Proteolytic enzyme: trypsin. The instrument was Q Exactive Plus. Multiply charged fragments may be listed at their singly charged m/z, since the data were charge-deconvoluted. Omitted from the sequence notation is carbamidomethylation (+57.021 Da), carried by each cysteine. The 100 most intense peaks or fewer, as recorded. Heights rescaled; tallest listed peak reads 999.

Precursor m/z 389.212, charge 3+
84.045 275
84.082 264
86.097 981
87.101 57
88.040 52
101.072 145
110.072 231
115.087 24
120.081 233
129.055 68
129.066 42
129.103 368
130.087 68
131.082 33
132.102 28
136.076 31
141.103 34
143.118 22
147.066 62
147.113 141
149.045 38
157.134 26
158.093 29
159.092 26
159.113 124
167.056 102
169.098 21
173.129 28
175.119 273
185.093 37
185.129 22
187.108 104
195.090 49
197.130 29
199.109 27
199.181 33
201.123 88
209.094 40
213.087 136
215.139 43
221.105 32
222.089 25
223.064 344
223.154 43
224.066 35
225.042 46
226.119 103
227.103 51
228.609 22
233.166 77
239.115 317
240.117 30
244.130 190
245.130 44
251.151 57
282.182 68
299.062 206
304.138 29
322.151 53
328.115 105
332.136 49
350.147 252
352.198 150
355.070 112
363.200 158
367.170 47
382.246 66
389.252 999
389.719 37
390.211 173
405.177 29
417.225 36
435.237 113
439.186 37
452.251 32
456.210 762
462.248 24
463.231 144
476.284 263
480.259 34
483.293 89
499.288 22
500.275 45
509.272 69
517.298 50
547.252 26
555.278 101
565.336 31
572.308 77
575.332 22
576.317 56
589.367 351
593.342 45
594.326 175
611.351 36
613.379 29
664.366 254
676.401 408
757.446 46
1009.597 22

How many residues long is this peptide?
10 residues long.

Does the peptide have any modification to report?
No, none to report.

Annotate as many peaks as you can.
[(132.102, "y1 +L"), (382.246, "y3 +HI"), (483.293, "y4 +T"), (611.351, "y5 +Q"), (244.130, "b2 +KD"), (456.210, "b4 +PD"), (228.609, "b4++"), (555.278, "b5 +V"), (593.342, "y5-H2O"), (594.326, "y5-NH3"), (226.119, "b2-H2O"), (227.103, "b2-NH3"), (439.186, "b4-NH3"), (328.115, "internal DPD"), (352.198, "internal THI"), (367.170, "internal QTH"), (480.259, "internal QTHI"), (84.045, "imm. Q-NH3"), (84.082, "imm. K-NH3"), (86.097, "imm. L/I"), (88.040, "imm. D"), (101.072, "imm. Q"), (110.072, "imm. H"), (87.101, "imm. L/I 13C")]

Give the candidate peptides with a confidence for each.
KDPDVQTHIL (confidence 99%)

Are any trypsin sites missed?
1 skipped, after K1.

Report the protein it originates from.
Fructose-1,6-bisphosphatase (TUM16652_00750, A0ABD0BJ05), residues 327 to 336; the same sequence is also encoded elsewhere (other genes: 2).

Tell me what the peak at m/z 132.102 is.
m/z 132.102 is assigned as y1, that is, the last residue (L), charge 1+.